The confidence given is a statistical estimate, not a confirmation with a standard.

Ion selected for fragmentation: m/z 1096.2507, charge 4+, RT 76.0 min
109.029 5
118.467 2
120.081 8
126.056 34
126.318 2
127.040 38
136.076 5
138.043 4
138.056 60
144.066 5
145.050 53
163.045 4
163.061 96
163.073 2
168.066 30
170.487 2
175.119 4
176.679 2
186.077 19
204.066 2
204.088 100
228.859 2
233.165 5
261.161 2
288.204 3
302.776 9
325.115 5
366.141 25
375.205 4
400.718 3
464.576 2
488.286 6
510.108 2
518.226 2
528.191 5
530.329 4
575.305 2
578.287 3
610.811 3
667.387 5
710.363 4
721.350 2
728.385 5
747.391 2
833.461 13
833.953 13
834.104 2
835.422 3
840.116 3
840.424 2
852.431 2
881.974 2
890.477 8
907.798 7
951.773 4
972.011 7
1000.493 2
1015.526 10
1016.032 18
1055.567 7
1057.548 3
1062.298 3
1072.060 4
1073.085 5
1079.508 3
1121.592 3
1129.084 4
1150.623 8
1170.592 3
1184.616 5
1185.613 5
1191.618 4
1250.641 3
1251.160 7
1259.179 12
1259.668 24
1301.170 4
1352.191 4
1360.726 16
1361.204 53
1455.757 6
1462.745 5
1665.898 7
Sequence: FLN(+1864.63)LSYNPIGTIEGSMLHELLR
Posterior probability: 90%
Next best: nothing close
Bonds covered: 14 of 21 | Measured neutral mass: 4380.974 Da | Stretches of unproven order: P8-I9, G10-I12, G14-L17, E19-L20
Marked peaks: 204.088 = HexNAc, 138.056 = HexNAc fragment, 168.066 = HexNAc-2H2O, 366.141 = HexHexNAc, 186.077 = HexNAc-H2O, 1016.032 = y18++ isotope, 1360.726 = Y1++, 833.461 = y15++, 1259.179 = Y0++, 1015.526 = y18++, 890.477 = y16++, 120.081 = imm(F), 972.011 = y17++, 1055.567 = y9, 1665.898 = y15, 1455.757 = y13, 488.286 = b4, 1185.613 = y21++, 1184.616 = y10, 233.165 = a2, 528.191 = Hex2HexNAc, 136.076 = imm(Y), 728.385 = y13++, 1462.745 = b13, 667.387 = y5, 144.066 = HexNAc fragment, 1072.060 = y19++, 175.119 = y1, 1129.084 = y20++, 375.205 = b3, 530.329 = y4, 288.204 = y2, 852.431 = b7, 881.974 = y16-NH3++, 721.350 = b6-NH3, 261.161 = b2

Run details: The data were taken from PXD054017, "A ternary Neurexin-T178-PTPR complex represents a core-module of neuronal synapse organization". The study covers Mus musculus and Rattus norvegicus. The sample was digested using trypsin. The experiment used HCD for fragmentation.